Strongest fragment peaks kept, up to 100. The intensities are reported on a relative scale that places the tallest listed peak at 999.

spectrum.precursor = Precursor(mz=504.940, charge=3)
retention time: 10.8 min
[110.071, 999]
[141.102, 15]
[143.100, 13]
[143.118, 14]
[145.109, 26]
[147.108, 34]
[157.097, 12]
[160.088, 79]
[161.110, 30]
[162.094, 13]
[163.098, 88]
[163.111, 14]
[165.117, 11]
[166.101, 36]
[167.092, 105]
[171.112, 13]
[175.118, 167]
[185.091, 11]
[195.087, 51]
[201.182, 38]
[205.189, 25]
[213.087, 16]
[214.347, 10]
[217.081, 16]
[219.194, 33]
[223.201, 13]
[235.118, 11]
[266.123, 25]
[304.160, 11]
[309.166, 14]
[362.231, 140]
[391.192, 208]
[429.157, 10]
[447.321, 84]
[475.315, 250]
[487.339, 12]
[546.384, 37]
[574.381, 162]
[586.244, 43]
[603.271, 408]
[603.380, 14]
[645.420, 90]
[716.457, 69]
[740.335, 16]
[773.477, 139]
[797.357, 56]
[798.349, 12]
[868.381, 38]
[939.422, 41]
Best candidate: [+304.2054]-GLVAAGHPDSER
Estimated probability: 0.99
Chemical formula: C57[13C]7H105N20[15N]O21
Matched intensity: 86%
Bonds covered: 10 of 11
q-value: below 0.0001
From protein: Spectrin beta chain (A0A3Q1EEU2)
Species: Acanthochromis polyacanthus
Fragment ions: 110.071 (imm H), 603.271 (y5+), 475.315 (b2+), 391.192 (y3+), 175.118 (y1+), 574.381 (b3+), 362.231 (b1+), 773.477 (b6+), 167.092 (int(GH-CO)), 645.420 (b4+), 447.321 (a2+), 716.457 (b5+), 797.357 (y7+), 195.087 (int(GH)), 586.244 (y5-NH3+), 939.422 (y9+), 868.381 (y8+), 546.384 (a3+), 266.123 (int(AGH)), 217.081 (int(SE)), 213.087 (int(PD)), 740.335 (y6+), 143.118 (int(VA-CO)), 171.112 (int(VA)), 185.091 (int(PD-CO)), 304.160 (y2+), 235.118 (int(HP)), 429.157 (int(PDSE))

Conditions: The sample material stems from Acanthochromis polyacanthus. Recorded for this sample: material: whole brain; time: juvenile, 5 weeks old; extract: protein, tryptic peptides, SCX fractionated; mixed channels: control and elevated CO2 (short-term, long-term, inter-generational) for sensitive and tolerant parental phenotypes. Peptides were produced with trypsin as the protease. Acquired on Q Exactive HF.